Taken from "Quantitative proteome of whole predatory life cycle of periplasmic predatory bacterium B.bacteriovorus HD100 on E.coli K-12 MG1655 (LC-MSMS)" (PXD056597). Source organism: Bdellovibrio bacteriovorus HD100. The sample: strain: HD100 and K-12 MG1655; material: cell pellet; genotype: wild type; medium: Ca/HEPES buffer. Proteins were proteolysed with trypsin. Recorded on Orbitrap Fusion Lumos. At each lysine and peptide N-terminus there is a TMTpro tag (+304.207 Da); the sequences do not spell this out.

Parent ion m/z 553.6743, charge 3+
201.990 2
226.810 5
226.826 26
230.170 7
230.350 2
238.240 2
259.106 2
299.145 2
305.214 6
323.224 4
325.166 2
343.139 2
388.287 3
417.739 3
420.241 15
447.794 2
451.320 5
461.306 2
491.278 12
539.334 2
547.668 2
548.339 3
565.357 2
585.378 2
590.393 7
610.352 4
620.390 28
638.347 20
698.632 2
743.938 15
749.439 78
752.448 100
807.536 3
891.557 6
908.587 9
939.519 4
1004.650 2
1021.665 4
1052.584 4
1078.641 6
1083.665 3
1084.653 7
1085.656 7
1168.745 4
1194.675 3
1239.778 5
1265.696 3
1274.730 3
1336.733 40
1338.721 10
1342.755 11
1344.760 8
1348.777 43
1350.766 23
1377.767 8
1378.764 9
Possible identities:
* DAFLTSLKR [99%]
Modifications: only the fixed ones
Formula: C63[13C]14H129N15[15N]4O20
Monoisotopic mass: 1658.0012 Da
Precursor mass error: -0.1 ppm
Matched intensity: 23%
Protein match: Beta sliding clamp (dnaN, Q6MRS0)
Residues whose order the peaks leave open: K8-R9
Annotation:
m/z 807.536: y4
m/z 908.587: y5
m/z 1021.665: y6
m/z 1168.745: y7
m/z 1239.778: y8
m/z 620.390: y8++
m/z 420.241: b1
m/z 491.278: b2
m/z 638.347: b3
m/z 939.519: b6
m/z 1052.584: b7
m/z 590.393: y2-NH3
m/z 891.557: y5-NH3
m/z 1004.650: y6-NH3
m/z 610.352: a3
m/z 547.668: parent-H2O+++
m/z 305.214: intact tag